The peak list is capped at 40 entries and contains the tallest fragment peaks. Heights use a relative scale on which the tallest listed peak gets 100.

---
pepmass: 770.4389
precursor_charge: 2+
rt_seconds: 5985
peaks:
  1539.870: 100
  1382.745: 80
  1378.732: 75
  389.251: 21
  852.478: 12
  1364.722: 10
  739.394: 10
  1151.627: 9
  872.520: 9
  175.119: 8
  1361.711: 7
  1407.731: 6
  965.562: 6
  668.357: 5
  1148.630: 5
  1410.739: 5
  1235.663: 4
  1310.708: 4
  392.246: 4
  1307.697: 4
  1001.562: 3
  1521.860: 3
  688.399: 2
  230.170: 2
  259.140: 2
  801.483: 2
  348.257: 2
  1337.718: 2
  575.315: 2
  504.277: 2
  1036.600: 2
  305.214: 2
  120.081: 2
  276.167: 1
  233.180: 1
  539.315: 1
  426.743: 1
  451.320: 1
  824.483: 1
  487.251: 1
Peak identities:
  175.119 y1+
  276.167 y2+
  389.251 y3+
  504.277 y4+
  575.315 y5+
  688.399 y6+
  801.483 y7+
  872.520 y8+
  1001.562 y9+
  1148.630 y10+
  392.246 b1+
  539.315 b2+
  668.357 b3+
  739.394 b4+
  852.478 b5+
  965.562 b6+
  1036.600 b7+
  1151.627 b8+
  259.140 y2-NH3+
  487.251 y4-NH3+
  824.483 a5+
  1539.870 p+
  120.081 Imm-F
  305.214 cleaved tag
ID: [TMTpro]-SFEALLADLTR (prob. 0.99)
PTMs: a TMTpro tag on the N-terminus
Monoisotopic mass: 1538.8629 Da
Mass error: +0.2 ppm
Backbone bonds with an ion: 10 of 10
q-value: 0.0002
Order taken from the database: none

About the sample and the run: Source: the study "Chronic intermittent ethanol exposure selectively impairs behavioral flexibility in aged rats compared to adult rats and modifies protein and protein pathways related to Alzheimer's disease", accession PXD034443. Organism: Rattus norvegicus. The sample: material: hippocampus; time: aged (70 weeks old at start); tmt mix: ethanol gavage and water gavage rats; fraction: 12. The digesting enzyme was trypsin. Which instrument? Q Exactive HF.